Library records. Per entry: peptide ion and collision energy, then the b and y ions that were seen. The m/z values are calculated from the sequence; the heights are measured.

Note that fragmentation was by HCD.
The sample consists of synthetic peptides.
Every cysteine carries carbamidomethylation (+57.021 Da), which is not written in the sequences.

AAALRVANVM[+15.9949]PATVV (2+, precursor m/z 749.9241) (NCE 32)
pico 143.081 intens. 3 b2; pico 214.119 intens. 3 b3; pico 217.155 intens. 8 y2; pico 318.202 intens. 4 y3;
pico 384.230 intens. 5 b8^2+; pico 433.764 intens. 16 b9^2+; pico 483.304 intens. 5 b5; pico 486.292 intens. 19 y5;
pico 507.282 intens. 24 b10^2+; pico 555.808 intens. 3 b11^2+; pico 582.372 intens. 4 b6; pico 591.327 intens. 3 b12^2+;
pico 633.328 intens. 4 y6; pico 641.850 intens. 3 b13^2+; pico 653.409 intens. 12 b7; pico 767.452 intens. 15 b8;
pico 866.521 intens. 32 b9; pico 1013.556 intens. 100 b10; pico 1181.646 intens. 6 b12; pico 1282.694 intens. 4 b13

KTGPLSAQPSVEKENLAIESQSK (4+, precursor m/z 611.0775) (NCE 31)
pico 147.113 intens. 5 y1; pico 230.150 intens. 3 b2; pico 234.145 intens. 12 y2; pico 287.171 intens. 2 b3;
pico 292.674 intens. 2 b6^2+; pico 328.192 intens. 4 b7^2+; pico 346.185 intens. 5 y6^2+; pico 362.203 intens. 3 y3;
pico 384.224 intens. 3 b4; pico 392.222 intens. 3 b8^2+; pico 449.235 intens. 27 y4; pico 497.308 intens. 13 b5;
pico 553.625 intens. 22 y15^3+; pico 578.278 intens. 42 y5; pico 584.340 intens. 27 b6; pico 623.836 intens. 6 y11^2+;
pico 655.377 intens. 33 b7; pico 688.357 intens. 8 y12^2+; pico 691.362 intens. 48 y6; pico 726.888 intens. 2 b14^2+;
pico 737.891 intens. 14 y13^2+; pico 762.399 intens. 29 y7; pico 781.407 intens. 19 y14^2+; pico 783.436 intens. 31 b8;
pico 783.910 intens. 12 b15^2+; pico 829.933 intens. 100 y15^2+; pico 840.452 intens. 4 b16^2+; pico 875.483 intens. 4 y8;
pico 875.970 intens. 3 b17^2+; pico 967.521 intens. 1 b10; pico 989.526 intens. 8 y9; pico 1066.589 intens. 2 b11;
pico 1118.569 intens. 10 y10; pico 1195.632 intens. 3 b12; pico 1246.664 intens. 5 y11; pico 1375.706 intens. 4 y12

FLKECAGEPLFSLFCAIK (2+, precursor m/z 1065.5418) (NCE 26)
pico 147.113 intens. 4 y1; pico 260.197 intens. 4 y2; pico 261.160 intens. 4 b2; pico 331.234 intens. 6 y3;
pico 389.255 intens. 10 b3; pico 491.265 intens. 9 y4; pico 518.297 intens. 23 b4; pico 638.333 intens. 11 y5;
pico 678.328 intens. 14 b5; pico 749.365 intens. 25 b6; pico 751.417 intens. 5 y6; pico 806.387 intens. 9 b7;
pico 838.449 intens. 13 y7; pico 935.429 intens. 100 b8; pico 935.947 intens. 58 b16^2+; pico 985.518 intens. 10 y8;
pico 992.008 intens. 4 y17^2+; pico 992.489 intens. 14 b17^2+; pico 1032.482 intens. 3 b9; pico 1098.602 intens. 1 y9;
pico 1145.566 intens. 6 b10; pico 1195.654 intens. 81 y10; pico 1292.634 intens. 7 b11; pico 1324.697 intens. 6 y11;
pico 1379.666 intens. 3 b12; pico 1381.718 intens. 24 y12; pico 1452.755 intens. 10 y13; pico 1492.750 intens. 1 b13;
pico 1612.786 intens. 9 y14; pico 1639.819 intens. 1 b14; pico 1741.829 intens. 7 y15

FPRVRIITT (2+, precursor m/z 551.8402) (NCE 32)
pico 120.066 intens. 45 y1; pico 221.113 intens. 60 y2; pico 245.128 intens. 8 b2; pico 328.703 intens. 54 b5^2+;
pico 385.245 intens. 25 b6^2+; pico 401.230 intens. 11 b3; pico 429.780 intens. 24 y7^2+; pico 441.787 intens. 28 b7^2+;
pico 478.306 intens. 100 y8^2+; pico 492.311 intens. 74 b8^2+; pico 603.382 intens. 10 y5; pico 656.399 intens. 7 b5;
pico 702.451 intens. 33 y6; pico 858.552 intens. 5 y7

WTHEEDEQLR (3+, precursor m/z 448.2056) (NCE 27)
pico 175.119 intens. 46 y1; pico 208.634 intens. 3 y3^2+; pico 273.156 intens. 1 y4^2+; pico 277.622 intens. 2 b4^2+;
pico 288.203 intens. 72 y2; pico 330.669 intens. 3 y5^2+; pico 342.143 intens. 3 b5^2+; pico 399.656 intens. 8 b6^2+;
pico 416.262 intens. 81 y3; pico 425.193 intens. 12 b3; pico 464.178 intens. 5 b7^2+; pico 528.241 intens. 26 y8^2+;
pico 545.304 intens. 39 y4; pico 554.236 intens. 4 b4; pico 578.765 intens. 100 y9^2+; pico 660.331 intens. 30 y5;
pico 683.278 intens. 4 b5; pico 789.374 intens. 14 y6; pico 798.305 intens. 7 b6; pico 918.416 intens. 27 y7;
pico 927.348 intens. 4 b7

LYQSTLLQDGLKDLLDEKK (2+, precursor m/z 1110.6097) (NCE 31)
pico 147.113 intens. 16 y1; pico 275.208 intens. 69 y2; pico 277.155 intens. 39 b2; pico 404.250 intens. 59 y3;
pico 405.213 intens. 57 b3; pico 492.245 intens. 17 b4; pico 519.277 intens. 52 y4; pico 593.293 intens. 20 b5;
pico 632.361 intens. 33 y5; pico 637.354 intens. 2 y11^2+; pico 701.383 intens. 6 y12^2+; pico 706.377 intens. 34 b6;
pico 745.445 intens. 66 y6; pico 757.925 intens. 13 y13^2+; pico 814.467 intens. 10 y14^2+; pico 819.461 intens. 16 b7;
pico 860.472 intens. 43 y7; pico 864.991 intens. 20 y15^2+; pico 908.507 intens. 35 y16^2+; pico 947.520 intens. 9 b8;
pico 972.536 intens. 34 y17^2+; pico 988.567 intens. 30 y8; pico 1037.557 intens. 4 b18^2+; pico 1054.068 intens. 22 y18^2+;
pico 1062.547 intens. 13 b9; pico 1119.568 intens. 6 b10; pico 1158.673 intens. 100 y10; pico 1232.652 intens. 4 b11;
pico 1273.700 intens. 63 y11; pico 1360.747 intens. 3 b12; pico 1401.758 intens. 49 y12; pico 1475.774 intens. 17 b13;
pico 1514.842 intens. 75 y13; pico 1588.858 intens. 11 b14; pico 1627.927 intens. 30 y14; pico 1701.942 intens. 9 b15;
pico 1728.974 intens. 16 y15; pico 1816.969 intens. 38 b16; pico 1946.012 intens. 8 b17

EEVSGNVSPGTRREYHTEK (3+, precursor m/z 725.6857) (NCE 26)
pico 147.113 intens. 4 y1; pico 259.092 intens. 35 b2; pico 276.155 intens. 1 y2; pico 358.161 intens. 6 b3;
pico 377.203 intens. 2 y3; pico 607.294 intens. 1 b12^2+; pico 677.325 intens. 5 y5; pico 687.350 intens. 6 y11^2+;
pico 730.866 intens. 17 y12^2+; pico 749.866 intens. 1 b14^2+; pico 780.400 intens. 9 y13^2+; pico 837.421 intens. 8 y14^2+;
pico 865.932 intens. 40 y15^2+; pico 899.927 intens. 2 b16^2+; pico 909.448 intens. 100 y16^2+; pico 958.982 intens. 62 y17^2+;
pico 1014.972 intens. 9 b18^2+; pico 1023.504 intens. 7 y18^2+

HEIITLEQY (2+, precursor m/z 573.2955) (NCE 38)
pico 182.081 intens. 60 y1; pico 267.109 intens. 100 b2; pico 297.666 intens. 3 b5^2+; pico 310.140 intens. 8 y2;
pico 380.193 intens. 85 b3; pico 493.277 intens. 43 b4; pico 594.325 intens. 53 b5; pico 707.409 intens. 24 b6;
pico 836.451 intens. 14 b7

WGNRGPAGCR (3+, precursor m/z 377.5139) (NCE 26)
pico 175.119 intens. 2 y1; pico 392.171 intens. 4 y3; pico 444.217 intens. 7 y8^2+; pico 463.208 intens. 4 y4;
pico 472.728 intens. 100 y9^2+; pico 560.261 intens. 2 y5; pico 617.282 intens. 4 y6